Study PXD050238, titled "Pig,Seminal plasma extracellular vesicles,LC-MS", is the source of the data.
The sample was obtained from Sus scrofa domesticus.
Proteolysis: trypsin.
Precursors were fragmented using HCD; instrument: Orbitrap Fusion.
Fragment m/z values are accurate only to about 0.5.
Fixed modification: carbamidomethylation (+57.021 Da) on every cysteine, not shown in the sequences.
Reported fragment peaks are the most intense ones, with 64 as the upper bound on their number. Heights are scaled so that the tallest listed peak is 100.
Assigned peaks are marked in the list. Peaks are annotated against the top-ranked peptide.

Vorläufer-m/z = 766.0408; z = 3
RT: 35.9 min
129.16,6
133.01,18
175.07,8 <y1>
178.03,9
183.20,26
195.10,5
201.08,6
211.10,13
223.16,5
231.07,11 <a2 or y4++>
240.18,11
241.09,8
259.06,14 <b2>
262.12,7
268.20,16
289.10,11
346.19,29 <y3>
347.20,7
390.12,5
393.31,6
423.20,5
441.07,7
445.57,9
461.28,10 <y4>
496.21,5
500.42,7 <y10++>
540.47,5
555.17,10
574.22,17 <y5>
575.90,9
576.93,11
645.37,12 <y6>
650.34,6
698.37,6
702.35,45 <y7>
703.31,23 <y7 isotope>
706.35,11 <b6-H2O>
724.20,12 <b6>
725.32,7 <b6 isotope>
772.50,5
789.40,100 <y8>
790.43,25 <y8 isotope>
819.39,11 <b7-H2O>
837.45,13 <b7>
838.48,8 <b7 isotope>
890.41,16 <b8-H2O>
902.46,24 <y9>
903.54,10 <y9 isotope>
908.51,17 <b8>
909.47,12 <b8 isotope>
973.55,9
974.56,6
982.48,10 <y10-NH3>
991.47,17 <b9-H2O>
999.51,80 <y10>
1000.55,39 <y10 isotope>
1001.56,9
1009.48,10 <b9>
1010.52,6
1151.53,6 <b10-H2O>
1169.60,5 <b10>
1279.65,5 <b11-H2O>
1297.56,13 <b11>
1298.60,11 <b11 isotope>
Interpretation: EEVTQHIATCQPLSGALDNGR [0.99]
Elemental formula: C94H154N30O35S
Calculated mass: 2295.0914 Da
Mass error: +4.0 ppm
Bond coverage: 15 of 20
Neutral mass: 2295.101 Da
Order not fixed by the main ion series: V3-H6, N19-G20